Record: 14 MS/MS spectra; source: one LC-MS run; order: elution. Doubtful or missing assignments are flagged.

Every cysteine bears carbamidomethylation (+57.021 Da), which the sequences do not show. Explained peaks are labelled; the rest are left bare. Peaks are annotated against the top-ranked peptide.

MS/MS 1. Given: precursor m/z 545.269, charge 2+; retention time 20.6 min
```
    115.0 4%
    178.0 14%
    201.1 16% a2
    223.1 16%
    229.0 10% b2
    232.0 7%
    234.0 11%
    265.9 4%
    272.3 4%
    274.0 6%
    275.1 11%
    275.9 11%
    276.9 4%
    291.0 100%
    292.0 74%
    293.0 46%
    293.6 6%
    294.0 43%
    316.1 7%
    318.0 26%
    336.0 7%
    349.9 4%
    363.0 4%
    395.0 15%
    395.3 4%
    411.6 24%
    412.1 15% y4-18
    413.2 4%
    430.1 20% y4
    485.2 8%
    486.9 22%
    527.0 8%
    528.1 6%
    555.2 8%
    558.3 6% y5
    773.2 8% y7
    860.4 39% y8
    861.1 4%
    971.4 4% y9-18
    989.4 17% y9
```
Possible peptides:
  VESSQQPGTR isolated at M+1 (90%)
Mods: none
Cleavages seen: 5 of 9

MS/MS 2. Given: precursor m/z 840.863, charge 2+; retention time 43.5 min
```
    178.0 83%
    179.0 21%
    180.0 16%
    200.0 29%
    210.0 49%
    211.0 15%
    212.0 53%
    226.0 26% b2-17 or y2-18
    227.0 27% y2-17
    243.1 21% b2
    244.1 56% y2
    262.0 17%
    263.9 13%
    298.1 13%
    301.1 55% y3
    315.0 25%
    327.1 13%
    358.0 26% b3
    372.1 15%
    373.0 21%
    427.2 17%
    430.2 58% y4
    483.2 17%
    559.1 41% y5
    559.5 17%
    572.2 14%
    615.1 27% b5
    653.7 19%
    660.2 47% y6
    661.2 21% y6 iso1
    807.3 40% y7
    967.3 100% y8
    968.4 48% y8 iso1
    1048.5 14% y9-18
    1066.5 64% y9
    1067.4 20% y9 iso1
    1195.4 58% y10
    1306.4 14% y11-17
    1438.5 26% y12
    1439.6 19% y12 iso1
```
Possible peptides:
  [Carbamyl]-AQDQEVCFTEEGPK (80%)

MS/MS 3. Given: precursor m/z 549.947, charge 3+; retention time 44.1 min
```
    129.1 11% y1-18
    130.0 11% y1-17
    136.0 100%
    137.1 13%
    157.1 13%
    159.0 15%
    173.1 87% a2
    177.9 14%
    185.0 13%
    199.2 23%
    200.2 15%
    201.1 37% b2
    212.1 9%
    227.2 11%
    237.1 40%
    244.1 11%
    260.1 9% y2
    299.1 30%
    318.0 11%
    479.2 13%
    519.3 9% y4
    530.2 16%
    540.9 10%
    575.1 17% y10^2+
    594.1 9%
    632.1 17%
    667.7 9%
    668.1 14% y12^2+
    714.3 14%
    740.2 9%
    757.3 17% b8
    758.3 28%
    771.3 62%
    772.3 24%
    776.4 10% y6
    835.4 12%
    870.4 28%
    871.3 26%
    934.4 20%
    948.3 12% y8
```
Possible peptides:
  SLLAN[Deamidated]AEGDKEVCIK (90%)
Mods: deamidation on N5
Cleavages seen: 8 of 14

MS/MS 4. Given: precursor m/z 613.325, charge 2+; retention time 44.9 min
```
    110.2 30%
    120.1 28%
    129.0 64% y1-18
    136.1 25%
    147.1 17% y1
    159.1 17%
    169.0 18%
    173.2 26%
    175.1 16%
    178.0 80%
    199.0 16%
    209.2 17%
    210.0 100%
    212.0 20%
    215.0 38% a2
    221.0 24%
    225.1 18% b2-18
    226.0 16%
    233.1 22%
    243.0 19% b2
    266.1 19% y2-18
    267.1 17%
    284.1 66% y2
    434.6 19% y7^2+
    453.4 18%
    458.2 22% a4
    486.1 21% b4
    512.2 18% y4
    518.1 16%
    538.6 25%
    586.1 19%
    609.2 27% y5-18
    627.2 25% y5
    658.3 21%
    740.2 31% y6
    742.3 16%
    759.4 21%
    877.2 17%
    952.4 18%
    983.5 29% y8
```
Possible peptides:
  LEDKLDLDHK (99%)
Mods: none
Cleavages seen: 7 of 9
Peptide ends: one end was not made by the enzyme

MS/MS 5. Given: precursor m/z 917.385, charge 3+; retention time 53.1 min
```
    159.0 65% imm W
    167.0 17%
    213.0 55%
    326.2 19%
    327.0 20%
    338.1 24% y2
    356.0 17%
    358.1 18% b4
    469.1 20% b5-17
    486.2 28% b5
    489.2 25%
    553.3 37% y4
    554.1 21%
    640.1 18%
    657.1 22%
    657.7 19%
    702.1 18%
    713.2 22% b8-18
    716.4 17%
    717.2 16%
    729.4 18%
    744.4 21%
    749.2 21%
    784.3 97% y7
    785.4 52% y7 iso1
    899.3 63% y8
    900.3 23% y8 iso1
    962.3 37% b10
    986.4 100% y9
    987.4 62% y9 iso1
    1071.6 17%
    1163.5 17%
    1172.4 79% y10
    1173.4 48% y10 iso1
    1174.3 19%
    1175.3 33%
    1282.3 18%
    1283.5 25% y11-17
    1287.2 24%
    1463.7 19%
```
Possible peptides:
  N[Deamidated]GQGQTSGACPDLYQWSDGSSSQYR (80%)
  NGQ[Deamidated]GQTSGACPDLYQWSDGSSSQYR (10%)
Localization is not certain.

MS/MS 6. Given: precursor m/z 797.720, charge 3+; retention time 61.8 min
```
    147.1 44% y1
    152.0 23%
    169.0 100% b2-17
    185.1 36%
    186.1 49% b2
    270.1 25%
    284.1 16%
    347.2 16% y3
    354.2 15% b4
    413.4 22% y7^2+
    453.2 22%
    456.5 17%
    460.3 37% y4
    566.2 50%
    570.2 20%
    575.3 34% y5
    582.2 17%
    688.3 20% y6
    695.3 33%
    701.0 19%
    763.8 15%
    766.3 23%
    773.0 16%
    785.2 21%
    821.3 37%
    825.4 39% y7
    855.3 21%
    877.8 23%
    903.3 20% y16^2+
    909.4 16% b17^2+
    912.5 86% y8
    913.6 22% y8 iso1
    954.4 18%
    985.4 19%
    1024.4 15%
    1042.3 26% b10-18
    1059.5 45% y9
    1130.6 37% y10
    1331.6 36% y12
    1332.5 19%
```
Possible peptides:
  GQPATMSCNISNAFSHIN[Deamidated]ISLK (98%)
Mods: deamidation on N18
Cleavages seen: 13 of 21

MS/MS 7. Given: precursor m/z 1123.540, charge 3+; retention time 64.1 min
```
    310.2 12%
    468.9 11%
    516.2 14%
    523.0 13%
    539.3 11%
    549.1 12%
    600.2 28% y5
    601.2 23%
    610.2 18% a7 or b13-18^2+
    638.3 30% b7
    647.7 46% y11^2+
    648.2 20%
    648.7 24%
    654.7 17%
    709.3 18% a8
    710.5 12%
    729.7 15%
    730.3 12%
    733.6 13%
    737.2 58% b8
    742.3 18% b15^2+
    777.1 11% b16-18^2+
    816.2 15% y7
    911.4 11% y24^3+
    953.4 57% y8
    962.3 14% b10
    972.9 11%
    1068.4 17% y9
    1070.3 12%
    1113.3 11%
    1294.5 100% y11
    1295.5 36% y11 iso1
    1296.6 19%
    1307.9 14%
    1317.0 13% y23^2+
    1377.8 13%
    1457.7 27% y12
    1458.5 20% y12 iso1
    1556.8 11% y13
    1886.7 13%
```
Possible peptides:
  LGAN[Deamidated]GSHVPQTSSVFSIEVYPEDHSEPQSLR (80%)

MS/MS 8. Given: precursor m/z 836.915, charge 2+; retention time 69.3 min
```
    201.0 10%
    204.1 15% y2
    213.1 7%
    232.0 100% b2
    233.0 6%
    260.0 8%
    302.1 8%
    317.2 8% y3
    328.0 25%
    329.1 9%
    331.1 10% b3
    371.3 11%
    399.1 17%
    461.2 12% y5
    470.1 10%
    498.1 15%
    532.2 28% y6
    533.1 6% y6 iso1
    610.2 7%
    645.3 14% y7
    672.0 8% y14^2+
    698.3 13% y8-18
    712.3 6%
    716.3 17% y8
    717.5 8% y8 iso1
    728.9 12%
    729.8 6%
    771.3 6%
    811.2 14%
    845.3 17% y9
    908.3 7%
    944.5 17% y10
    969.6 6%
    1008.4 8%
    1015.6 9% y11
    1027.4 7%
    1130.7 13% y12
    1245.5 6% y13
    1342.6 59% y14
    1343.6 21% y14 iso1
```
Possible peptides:
  [Carbamyl]-GMVPDDAVEALAGSLGK (80%)

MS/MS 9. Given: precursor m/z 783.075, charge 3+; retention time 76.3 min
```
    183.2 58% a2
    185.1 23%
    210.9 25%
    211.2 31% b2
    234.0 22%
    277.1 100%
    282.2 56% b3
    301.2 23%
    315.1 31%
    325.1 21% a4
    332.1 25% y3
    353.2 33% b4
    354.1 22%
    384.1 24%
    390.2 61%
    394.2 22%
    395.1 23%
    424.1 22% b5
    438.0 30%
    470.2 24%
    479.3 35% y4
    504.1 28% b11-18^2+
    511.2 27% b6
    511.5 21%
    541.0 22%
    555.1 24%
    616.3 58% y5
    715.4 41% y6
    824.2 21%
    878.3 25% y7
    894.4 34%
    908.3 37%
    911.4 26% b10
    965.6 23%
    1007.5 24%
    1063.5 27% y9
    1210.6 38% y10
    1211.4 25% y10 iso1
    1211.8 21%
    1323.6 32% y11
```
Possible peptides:
  PLAAASPDSTLLFNAYVHFQGK (99%)
Mods: none
Cleavages seen: 14 of 21

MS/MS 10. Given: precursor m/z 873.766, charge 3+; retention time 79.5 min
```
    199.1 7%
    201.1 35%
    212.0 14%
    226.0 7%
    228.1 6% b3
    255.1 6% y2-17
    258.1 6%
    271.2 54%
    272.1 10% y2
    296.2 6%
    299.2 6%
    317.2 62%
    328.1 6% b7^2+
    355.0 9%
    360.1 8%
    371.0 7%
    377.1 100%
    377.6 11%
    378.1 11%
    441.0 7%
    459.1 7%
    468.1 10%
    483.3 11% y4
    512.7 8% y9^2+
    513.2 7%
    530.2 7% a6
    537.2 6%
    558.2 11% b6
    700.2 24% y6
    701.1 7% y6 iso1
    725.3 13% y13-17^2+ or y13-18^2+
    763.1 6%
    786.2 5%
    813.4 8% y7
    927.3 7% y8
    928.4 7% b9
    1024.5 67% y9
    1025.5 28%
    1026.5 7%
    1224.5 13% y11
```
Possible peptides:
  GAVGCIPLCPQELSLPNLGCPNPR (90%)
Mods: only the fixed ones
Cleavages seen: 11 of 23
Peptide ends: one end was not made by the enzyme

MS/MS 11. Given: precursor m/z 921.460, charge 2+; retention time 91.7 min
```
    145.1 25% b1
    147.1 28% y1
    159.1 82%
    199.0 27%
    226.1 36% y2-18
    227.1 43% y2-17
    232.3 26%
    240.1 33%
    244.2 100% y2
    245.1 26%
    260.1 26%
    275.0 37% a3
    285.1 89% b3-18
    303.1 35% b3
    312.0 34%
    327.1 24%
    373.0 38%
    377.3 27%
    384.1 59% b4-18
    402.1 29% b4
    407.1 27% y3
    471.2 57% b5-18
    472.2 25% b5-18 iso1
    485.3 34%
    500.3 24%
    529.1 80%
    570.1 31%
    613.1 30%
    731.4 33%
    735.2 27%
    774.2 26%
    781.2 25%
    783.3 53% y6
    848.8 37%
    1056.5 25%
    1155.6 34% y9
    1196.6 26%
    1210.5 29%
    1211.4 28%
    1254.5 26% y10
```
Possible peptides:
  [Carbamyl]-TGTVSVVCLVNDFYPK (85%)
Mods: carbamylation on the N-terminus
Cleavages seen: 9 of 15

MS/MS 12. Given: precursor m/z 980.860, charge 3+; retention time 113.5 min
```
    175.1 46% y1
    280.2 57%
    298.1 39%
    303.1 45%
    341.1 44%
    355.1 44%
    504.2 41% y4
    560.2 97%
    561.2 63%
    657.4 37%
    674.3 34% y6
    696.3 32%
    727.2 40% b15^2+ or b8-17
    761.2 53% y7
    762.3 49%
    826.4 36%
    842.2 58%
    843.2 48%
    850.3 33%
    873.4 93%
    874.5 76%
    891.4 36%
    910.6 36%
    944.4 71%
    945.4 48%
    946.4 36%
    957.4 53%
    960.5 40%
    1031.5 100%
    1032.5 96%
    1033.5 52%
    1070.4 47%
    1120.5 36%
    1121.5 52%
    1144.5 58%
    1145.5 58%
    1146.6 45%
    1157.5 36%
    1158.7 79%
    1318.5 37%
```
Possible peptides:
  SGESPTANVLLSPLSVATALSALSLGAEQ[Deamidated]R (65%)

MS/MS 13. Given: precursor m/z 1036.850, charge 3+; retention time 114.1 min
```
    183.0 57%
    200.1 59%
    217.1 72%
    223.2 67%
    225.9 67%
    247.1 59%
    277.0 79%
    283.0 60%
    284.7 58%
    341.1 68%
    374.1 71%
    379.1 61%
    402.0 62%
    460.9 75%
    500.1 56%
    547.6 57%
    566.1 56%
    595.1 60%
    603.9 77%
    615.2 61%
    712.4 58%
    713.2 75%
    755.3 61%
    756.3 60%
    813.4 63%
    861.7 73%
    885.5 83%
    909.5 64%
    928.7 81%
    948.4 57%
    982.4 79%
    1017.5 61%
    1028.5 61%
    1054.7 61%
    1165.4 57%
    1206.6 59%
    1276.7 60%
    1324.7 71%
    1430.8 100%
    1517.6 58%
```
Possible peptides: none found

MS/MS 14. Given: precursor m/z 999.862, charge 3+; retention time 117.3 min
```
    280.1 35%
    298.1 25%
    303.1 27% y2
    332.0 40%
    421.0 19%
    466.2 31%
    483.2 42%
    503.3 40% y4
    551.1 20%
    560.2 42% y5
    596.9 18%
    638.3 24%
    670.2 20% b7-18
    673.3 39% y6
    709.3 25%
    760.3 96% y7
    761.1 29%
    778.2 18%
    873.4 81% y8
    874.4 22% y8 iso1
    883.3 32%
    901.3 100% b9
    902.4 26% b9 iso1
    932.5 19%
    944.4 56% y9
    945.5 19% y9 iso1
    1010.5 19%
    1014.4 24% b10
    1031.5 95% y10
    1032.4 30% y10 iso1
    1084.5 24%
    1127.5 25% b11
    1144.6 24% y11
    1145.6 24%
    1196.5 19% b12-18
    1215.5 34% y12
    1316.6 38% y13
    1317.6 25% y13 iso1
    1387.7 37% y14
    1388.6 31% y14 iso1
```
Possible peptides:
  SGES[Formyl]PTTNVLLSPLSVATALSALSLGAEQR (25%)
  S[Formyl]GESPTTNVLLSPLSVATALSALSLGAEQR (25%)
  SGESPT[Formyl]TNVLLSPLSVATALSALSLGAEQR (15%)
  SGESPTT[Formyl]NVLLSPLSVATALSALSLGAEQR (15%)
Localization is not certain.

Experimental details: Enzymatic digestion was performed using trypsin. Fragmentation | HCD. Fragment masses are of low resolution, good to about 0.5 m/z.